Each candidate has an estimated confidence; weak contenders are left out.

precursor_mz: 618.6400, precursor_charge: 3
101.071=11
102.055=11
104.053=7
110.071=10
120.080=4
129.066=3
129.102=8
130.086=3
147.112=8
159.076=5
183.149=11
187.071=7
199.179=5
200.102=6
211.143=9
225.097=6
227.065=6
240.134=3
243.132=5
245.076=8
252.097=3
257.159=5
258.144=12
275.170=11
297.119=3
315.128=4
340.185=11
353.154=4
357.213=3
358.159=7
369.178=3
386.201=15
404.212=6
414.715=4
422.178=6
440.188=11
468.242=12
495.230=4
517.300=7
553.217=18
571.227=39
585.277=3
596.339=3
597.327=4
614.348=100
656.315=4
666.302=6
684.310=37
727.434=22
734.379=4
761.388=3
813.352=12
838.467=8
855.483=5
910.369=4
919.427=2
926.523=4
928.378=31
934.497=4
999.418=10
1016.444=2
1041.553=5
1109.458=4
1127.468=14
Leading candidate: HSQSMIEDAQLPLEQK
Probability correct: 99%
Modified residues: none
Formula: C78H128N22O28S
Error: -0.4 ppm
Share of listed intensity explained: 92%
Backbone bonds with an ion: 14 of 15
Taxon: Homo sapiens
Residues whose order the peaks leave open: H1-S2
Labelled peaks: 101.071 = Q immonium, 102.055 = E immonium, 104.053 = M immonium, 110.071 = H immonium, 129.102 = y1-H2O, 130.086 = y1-NH3, 147.112 = y1, 159.076 = int. DA-CO, 183.149 = int. LP-CO, 187.071 = int. DA, 200.102 = int. AQ, 211.143 = int. LP, 225.097 = b2, 227.065 = int. ED-H2O, 243.132 = int. IE, 245.076 = int. ED, 257.159 = y2-H2O, 258.144 = y2-NH3, 275.170 = y2, 315.128 = int. DAQ, 340.185 = int. PLE, 353.154 = b3, 358.159 = int. IED, 386.201 = y3-H2O, 404.212 = y3, 422.178 = b4-H2O, 440.188 = b4, 468.242 = int. PLEQ, 517.300 = y4, 553.217 = b5-H2O, 571.227 = b5, 596.339 = y5-H2O, 597.327 = y5-NH3, 614.348 = y5, 656.315 = a6, 666.302 = b6-H2O, 684.310 = b6, 727.434 = y6, 813.352 = b7, 838.467 = y7-NH3, 855.483 = y7, 910.369 = b8-H2O, 926.523 = y8, 928.378 = b8, 999.418 = b9, 1041.553 = y9, 1109.458 = b10-H2O, 1127.468 = b10

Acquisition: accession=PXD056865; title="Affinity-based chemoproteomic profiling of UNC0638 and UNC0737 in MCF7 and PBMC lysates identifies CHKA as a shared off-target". Material from Homo sapiens was analysed. Recorded for this sample: strain: peripheral blood mononuclear cells; material: whole cell lysate; extract: affinity pull-down on immobilised UNC0965 (biotinylated UNC0638). The protease here was trypsin. These spectra were measured on Q Exactive. Fragment peaks have been charge-reduced to 1+ wherever their charge could be determined.